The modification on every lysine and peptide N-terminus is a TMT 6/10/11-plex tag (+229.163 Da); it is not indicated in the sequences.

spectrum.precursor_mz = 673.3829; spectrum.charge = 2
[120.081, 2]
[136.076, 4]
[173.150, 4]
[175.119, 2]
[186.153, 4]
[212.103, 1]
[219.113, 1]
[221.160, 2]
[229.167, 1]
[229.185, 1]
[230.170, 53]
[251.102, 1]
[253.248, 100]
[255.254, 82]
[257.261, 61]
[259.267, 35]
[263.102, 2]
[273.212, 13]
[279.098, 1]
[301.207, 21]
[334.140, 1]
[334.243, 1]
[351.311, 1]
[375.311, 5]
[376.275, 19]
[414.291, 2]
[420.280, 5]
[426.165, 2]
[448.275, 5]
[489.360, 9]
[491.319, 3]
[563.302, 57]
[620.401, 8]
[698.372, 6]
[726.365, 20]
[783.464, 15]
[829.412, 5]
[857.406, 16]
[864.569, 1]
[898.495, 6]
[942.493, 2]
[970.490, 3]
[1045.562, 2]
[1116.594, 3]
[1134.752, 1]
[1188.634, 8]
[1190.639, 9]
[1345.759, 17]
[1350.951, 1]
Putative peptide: AFDYMLK, probability 0.99
Monoisotopic mass: 1344.7517 Da
Precursor mass error: -0.4 ppm
Share of listed intensity explained: 47%
Observed mass: 1344.751 Da
Order not fixed by the main ion series: none
Peak assignments: 120.081: F immonium | 136.076: Y immonium | 230.170: cleaved tag | 273.212: a1+ | 301.207: b1+ | 376.275: y1+ | 420.280: a2+ | 426.165: internal FDY | 448.275: b2+ | 489.360: y2+ | 563.302: b3+ | 620.401: y3+ | 698.372: a4+ | 726.365: b4+ | 783.464: y4+ | 829.412: a5+ | 857.406: b5+ | 898.495: y5+ | 942.493: a6+ | 970.490: b6+ | 1045.562: y6+ | 1345.759: precursor+

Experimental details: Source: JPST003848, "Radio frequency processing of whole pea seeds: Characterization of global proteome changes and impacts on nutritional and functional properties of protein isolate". Source species: Lathyrus oleraceus subsp. oleraceus. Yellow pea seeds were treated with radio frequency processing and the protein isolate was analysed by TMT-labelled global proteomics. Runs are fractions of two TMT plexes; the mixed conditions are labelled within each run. Sample conditions: material: seed protein isolate. enzyme=trypsin. Data were collected on Q Exactive.